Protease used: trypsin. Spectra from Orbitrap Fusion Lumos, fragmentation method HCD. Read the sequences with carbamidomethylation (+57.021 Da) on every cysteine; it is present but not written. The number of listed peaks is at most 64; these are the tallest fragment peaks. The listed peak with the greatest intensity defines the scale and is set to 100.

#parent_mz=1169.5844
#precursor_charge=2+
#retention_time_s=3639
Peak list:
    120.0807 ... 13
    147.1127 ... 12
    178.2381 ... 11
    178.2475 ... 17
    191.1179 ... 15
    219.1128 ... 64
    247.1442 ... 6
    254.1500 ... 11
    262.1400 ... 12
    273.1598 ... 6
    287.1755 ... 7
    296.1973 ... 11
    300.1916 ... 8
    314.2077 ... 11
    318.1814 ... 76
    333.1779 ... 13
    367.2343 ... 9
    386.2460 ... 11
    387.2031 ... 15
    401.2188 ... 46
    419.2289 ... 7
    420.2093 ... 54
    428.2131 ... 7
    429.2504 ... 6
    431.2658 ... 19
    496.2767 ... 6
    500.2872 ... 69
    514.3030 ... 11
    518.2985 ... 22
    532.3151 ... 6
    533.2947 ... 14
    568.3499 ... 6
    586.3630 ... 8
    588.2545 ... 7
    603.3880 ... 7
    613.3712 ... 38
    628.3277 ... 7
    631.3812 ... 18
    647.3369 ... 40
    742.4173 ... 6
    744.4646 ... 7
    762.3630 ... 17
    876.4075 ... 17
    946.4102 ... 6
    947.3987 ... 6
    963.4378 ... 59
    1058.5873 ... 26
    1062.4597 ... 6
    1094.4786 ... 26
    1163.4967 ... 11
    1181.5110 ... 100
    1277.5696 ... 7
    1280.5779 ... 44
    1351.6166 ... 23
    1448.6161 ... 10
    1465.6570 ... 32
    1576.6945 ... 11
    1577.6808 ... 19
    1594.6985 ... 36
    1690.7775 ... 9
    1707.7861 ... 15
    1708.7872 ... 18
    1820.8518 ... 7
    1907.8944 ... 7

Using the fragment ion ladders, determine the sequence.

Precursor: m/z 1169.5844; charge: 2+; neutral mass: 2337.154 Da.

We read the y series from the C-terminus, starting from water plus a proton (19.018):
y1 147.1127: +128.0949 = K
y2 262.1400: +115.0273 = D
y3 333.1779: +71.0379 = A
y4 420.2093: +87.0314 = S
y5 533.2947: +113.0854 = L/I
y6 647.3369: +114.0422 = N
y7 762.3630: +115.0261 = D
y8 876.4075: +114.0445 = N
y9 963.4378: +87.0303 = S
y10 1094.4786: +131.0408 = M
y11 1181.5110: +87.0324 = S
y12 1280.5779: +99.0669 = V
y13 1351.6166: +71.0387 = A
y14 1465.6570: +114.0404 = N
y15 1594.6985: +129.0415 = E
y16 1707.7861: +113.0876 = L/I
y18 1907.8944: +200.1083 = a gap, perhaps L/I + S, or T + V
Last y ion to whole peptide (MH+): 430.27 = a gap that this step does not resolve

b-ion ladder, read starting at the N-terminus, from a single proton (1.007):
b2 219.1128: +218.1055 = a gap, perhaps A + F
b3 318.1814: +99.0686 = V
b4 431.2658: +113.0844 = L/I
b5 518.2985: +87.0327 = S
b6 631.3812: +113.0827 = L/I
b7 744.4646: +113.0834 = L/I
b ion 1058.5873: +314.1227 = a gap, perhaps Q + W

Putting the steps together: [218.1055 Da]VLSLLENAVSMSNDNLSADK. This is not a full sequence. Mass does not tell L from I, so L stands for either.

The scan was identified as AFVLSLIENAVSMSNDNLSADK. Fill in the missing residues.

AF weighs 218.106, for the gap of 218.1055.
Its calculated mass is 2337.152 Da, and the precursor gives 2337.154.

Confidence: 0.99
Annotation: imm F at 120.0807, y1 at 147.1127, a2 at 191.1179, b2 at 219.1128, FV internal at 247.1442, y2 at 262.1400, LSL-H2O internal at 296.1973, VLS internal at 300.1916, LSL internal at 314.2077, b3 at 318.1814, y3 at 333.1779, y4 at 420.2093, IENA internal at 428.2131, b4 at 431.2658, b5-H2O at 500.2872, b5 at 518.2985, y5 at 533.2947, a6 at 603.3880, b6-H2O at 613.3712, b6 at 631.3812, y6 at 647.3369, b7 at 744.4646, y7 at 762.3630, y8 at 876.4075, y9-NH3 at 946.4102, y9 at 963.4378, b10 at 1058.5873, y10 at 1094.4786, y11-H2O at 1163.4967, y11 at 1181.5110, y12 at 1280.5779, y13 at 1351.6166, y14 at 1465.6570, y15-H2O at 1576.6945, y15-NH3 at 1577.6808, y15 at 1594.6985, y16 at 1707.7861, y16 isotope at 1708.7872, y18 at 1907.8944